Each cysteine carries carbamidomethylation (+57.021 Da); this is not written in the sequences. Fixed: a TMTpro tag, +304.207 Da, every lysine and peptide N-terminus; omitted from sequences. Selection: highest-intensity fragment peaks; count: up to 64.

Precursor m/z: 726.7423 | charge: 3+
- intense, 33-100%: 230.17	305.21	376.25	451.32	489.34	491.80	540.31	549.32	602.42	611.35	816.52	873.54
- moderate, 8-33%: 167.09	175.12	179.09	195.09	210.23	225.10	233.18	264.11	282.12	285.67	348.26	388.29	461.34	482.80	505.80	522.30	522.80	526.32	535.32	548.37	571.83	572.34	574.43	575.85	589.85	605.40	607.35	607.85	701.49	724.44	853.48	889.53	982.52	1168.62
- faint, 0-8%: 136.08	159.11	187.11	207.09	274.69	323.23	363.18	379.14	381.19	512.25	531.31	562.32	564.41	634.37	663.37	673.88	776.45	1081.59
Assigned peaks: 451.32 y1 +K; 611.35 y2 +C; 724.44 y3 +L; 853.48 y4 +E; 982.52 y5 +E; 1081.59 y6 +V; 1168.62 y7 +S; 376.25 b1 +A; 489.34 b2 +I; 602.42 b3 +I; 701.49 b4 +V; 816.52 b5 +D; 873.54 b6 +G; 505.80 b7 2+ +H; 549.32 b8 2+ +S; 663.37 b10 2+ +VE; 540.31 b8-H2O 2+; 589.85 b9-H2O 2+; 348.26 a1; 461.34 a2; 574.43 a3; 159.11 int(SV-CO); 167.09 int(GH-CO); 187.11 int(SV); 195.09 int(GH); 207.09 int(HS-H2O); 225.10 int(HS); 264.11 int(GHS-H2O); 282.12 int(GHS); 381.19 int(GHSV); 305.21 intact tag
First choice: AIIVDGHSVEELCK
P(correct): 99%
Mods: only the fixed ones; Elemental formula: C83[13C]14H162N20[15N]4O29S; Mass error: +1.8 ppm; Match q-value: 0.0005; Precursor neutral mass: 2177.205 Da; Termini: one end was not made by the enzyme

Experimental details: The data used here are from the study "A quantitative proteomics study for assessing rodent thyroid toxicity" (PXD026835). The sample is from Rattus norvegicus. Male Wistar rats were fed the direct thyroid toxicant propylthiouracil or the indirect toxicant phenytoin at two doses for 2 or 4 weeks, or 4 weeks plus 2 weeks recovery, with vehicle-diet controls, to study thyroid toxicity by multi-omics. Liver and thyroid proteomes were measured in TMTpro 16-plex mixes, each combining treatment groups, controls and a pooled reference. The runs here are the two fractions of one liver TMT mix. Experimental condition: strain: Wistar (RjHan:WI), male; material: liver; fraction: 1. Proteolysis: trypsin. Mass spectrometer: Q Exactive HF. Fragmentation method: HCD.